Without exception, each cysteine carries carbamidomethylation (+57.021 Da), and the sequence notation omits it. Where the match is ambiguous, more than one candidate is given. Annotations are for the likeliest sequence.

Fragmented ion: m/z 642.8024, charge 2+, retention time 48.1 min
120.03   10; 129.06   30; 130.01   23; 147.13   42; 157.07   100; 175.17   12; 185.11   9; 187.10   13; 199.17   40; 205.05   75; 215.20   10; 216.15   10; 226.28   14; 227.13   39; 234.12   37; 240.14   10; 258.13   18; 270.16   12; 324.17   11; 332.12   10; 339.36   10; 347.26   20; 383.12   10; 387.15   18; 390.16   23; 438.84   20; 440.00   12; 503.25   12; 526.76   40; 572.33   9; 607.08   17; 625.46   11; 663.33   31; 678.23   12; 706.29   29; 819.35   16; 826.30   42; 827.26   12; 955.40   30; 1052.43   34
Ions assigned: 129.06 is y1-H2O; 147.13 is y1; 205.05 is a2; 234.12 is y2; 332.12 is y6^2+; 347.26 is y3; 503.25 is y5; 526.76 is y9^2+; 663.33 is y6; 826.30 is y7; 827.26 is y7 isotope; 955.40 is y8; 1052.43 is y9
Leading candidate: TMPEYCGVISK
ID confidence: 90%
Other contenders: -
Theoretical neutral mass: 1283.5890 Da | Precursor error: +1.0 ppm | Cleavages seen: 8 of 10 | Stretches of unproven order: T1-M2, G7-V8

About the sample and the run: In terms of species, the sample is from Salmonella phage SPN3US. The digest was prepared with trypsin. Mass spectrometer used: Orbitrap Fusion Lumos. The fragment scans are low resolution (about ±0.5 m/z).